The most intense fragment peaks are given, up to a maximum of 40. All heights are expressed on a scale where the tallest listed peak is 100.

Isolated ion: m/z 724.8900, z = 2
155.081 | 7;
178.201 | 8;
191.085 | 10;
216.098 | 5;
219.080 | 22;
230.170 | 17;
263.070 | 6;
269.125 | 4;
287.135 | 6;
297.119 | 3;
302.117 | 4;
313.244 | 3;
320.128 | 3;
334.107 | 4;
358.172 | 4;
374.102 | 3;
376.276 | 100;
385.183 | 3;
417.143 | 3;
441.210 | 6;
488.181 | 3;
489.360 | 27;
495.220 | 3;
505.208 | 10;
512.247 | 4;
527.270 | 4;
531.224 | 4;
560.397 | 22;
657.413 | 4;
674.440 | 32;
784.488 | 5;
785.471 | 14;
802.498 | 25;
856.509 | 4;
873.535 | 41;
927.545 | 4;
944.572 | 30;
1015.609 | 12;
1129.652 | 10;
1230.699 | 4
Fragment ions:
376.276 → y1 +K(tmt)
489.360 → y2 +I
560.397 → y3 +A
674.440 → y4 +N
802.498 → y5 +Q
873.535 → y6 +A
944.572 → y7 +A
1015.609 → y8 +A
1129.652 → y9 +N
1230.699 → y10 +T
219.080 → b2 +M(ox)A
320.128 → b3 +T
505.208 → b5 +NA
657.413 → y4-NH3
785.471 → y5-NH3
856.509 → y6-NH3
927.545 → y7-NH3
155.081 → b2-CH4SO
302.117 → b3-H2O
417.143 → b4-NH3
441.210 → b5-CH4SO
488.181 → b5-NH3
512.247 → b6-CH4SO
191.085 → a2
216.098 → internal TN
269.125 → internal ATN-H2O
287.135 → internal ATN
358.172 → internal ATNA
385.183 → internal AAQN
230.170 → intact tag
Proposed peptide: M(ox)ATNAAAQNAIK(tmt)
Probability correct: 99%
Formula: C57[13C]4H106N17[15N]O20S
Calculated mass: 1447.7656 Da
Share of listed intensity explained: 91%
Backbone bonds with an ion: 10 of 11
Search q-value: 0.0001
Protein: Talin-1 (Tln1, P26039)
Protein's organism: Mus musculus
Observed mass: 1447.765 Da

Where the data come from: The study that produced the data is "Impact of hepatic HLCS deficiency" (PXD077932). Organism of origin: Mus musculus. Peptides were produced with trypsin as the protease. Spectra were recorded on Orbitrap Fusion Lumos using HCD fragmentation.